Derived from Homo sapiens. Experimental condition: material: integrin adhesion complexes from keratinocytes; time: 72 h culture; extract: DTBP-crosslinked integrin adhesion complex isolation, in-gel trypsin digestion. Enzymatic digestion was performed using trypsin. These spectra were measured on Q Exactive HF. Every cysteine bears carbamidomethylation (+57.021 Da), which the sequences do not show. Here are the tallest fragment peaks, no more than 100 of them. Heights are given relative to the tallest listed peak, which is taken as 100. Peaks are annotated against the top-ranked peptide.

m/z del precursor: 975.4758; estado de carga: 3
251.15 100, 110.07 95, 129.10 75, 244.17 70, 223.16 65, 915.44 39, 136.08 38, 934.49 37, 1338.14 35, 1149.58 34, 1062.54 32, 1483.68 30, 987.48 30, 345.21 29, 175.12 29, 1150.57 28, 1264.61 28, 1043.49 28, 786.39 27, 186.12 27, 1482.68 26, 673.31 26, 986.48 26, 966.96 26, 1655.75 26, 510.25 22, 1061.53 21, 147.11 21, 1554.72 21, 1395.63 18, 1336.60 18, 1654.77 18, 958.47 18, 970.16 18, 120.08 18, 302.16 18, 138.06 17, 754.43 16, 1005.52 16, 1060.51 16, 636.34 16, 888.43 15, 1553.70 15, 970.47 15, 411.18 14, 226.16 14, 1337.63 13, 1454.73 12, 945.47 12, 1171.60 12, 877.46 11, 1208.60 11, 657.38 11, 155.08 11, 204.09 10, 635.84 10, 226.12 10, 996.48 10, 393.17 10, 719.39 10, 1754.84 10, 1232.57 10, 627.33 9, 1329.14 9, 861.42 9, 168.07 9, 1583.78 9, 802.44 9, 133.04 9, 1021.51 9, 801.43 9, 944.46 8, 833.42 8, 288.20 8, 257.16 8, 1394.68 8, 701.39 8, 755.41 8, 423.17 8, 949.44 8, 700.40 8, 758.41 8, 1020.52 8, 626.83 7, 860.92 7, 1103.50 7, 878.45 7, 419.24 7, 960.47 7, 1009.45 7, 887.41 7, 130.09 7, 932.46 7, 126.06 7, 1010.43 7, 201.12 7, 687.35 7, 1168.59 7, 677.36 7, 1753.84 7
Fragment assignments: 110.07: Imm-H, 129.10: y1-H2O, 130.09: y1-NH3, 133.04: Imm-C(cam), 136.08: Imm-Y, 147.11: y1, 186.12: int. GK, 201.12: int. VT, 223.16: a2, 226.16: y2-H2O, 244.17: y2, 251.15: b2, 257.16: int. AGK, 345.21: y3, 393.17: b3-H2O, 411.18: b3, 423.17: int. CVY, 510.25: b4, 626.83: b11-H2O²⁺, 627.33: b11-NH3²⁺, 635.84: b11²⁺, 636.34: b11²⁺ M+1, 673.31: b5, 677.36: b12-H2O²⁺, 701.39: y7-H2O, 719.39: y7, 758.41: a6, 786.39: b6, 802.44: y8-H2O, 877.46: y9, 888.43: b16²⁺, 915.44: b7, 932.46: y20-H2O²⁺, 934.49: y10, 986.48: b8, 987.48: b8 M+1, 996.48: y22-H2O²⁺, 1005.52: y11, 1043.49: b9, 1062.54: y12, 1103.50: b22²⁺, 1149.58: y13, 1171.60: b10, 1232.57: b25-NH3²⁺, 1264.61: y14, 1329.14: y27-NH3²⁺, 1337.63: y27²⁺, 1395.63: y15, 1482.68: y16, 1483.68: y16 M+1, 1553.70: y17, 1654.77: y18, 1753.84: y19, 1754.84: y19 M+1
Assignment: HLCVYLEAGKVTASMDSGAGGTSTSVTPK, probability 0.99
Precursor mass error: +0.0 ppm
Cleavages seen: 23 of 28
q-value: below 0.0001
From protein: Laminin subunit alpha-3 (LAMA3, Q16787)
Taxon: Homo sapiens
Observed mass: 2923.406 Da
Order not fixed by the main ion series: H1-L2, G21-T22, S23-V26